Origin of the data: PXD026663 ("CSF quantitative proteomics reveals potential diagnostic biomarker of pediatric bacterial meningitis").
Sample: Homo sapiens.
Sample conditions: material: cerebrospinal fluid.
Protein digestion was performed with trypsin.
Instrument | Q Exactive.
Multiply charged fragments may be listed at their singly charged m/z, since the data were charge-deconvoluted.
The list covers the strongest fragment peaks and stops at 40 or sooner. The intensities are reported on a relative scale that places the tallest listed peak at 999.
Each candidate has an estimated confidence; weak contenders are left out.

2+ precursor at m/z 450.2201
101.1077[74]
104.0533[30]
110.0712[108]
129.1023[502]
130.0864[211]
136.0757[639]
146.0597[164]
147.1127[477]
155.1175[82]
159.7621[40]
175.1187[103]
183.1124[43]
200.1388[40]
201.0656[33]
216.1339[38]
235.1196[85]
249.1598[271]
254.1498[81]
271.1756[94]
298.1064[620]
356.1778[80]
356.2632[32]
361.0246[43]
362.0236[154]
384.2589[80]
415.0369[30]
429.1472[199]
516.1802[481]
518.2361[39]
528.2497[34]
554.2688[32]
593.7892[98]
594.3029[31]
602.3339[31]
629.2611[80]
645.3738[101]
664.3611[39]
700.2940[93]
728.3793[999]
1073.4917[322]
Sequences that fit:
1. KAALSMC(+47.98)K, probability 90%
Mods: trioxidation on C7
Elemental formula: C35H66N10O13S2
Theoretical neutral mass: 898.4252 Da
Share of listed intensity explained: 47%
Bond coverage: 6 of 7
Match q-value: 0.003
Protein's organism: Homo sapiens
Precursor neutral mass: 898.426 Da
Order not fixed by the main ion series: K1-A2
Interpreted peaks:
  101.11 a1
  104.05 Imm-M
  129.10 y1-H2O
  130.09 y1-NH3
  147.11 y1
  183.11 b2-NH3
  200.14 b2
  254.15 b3-NH3
  271.18 b3
  298.11 y2
  356.26 a4
  384.26 b4
  429.15 y3
  516.18 y4
  602.33 b6
  629.26 y5
  700.29 y6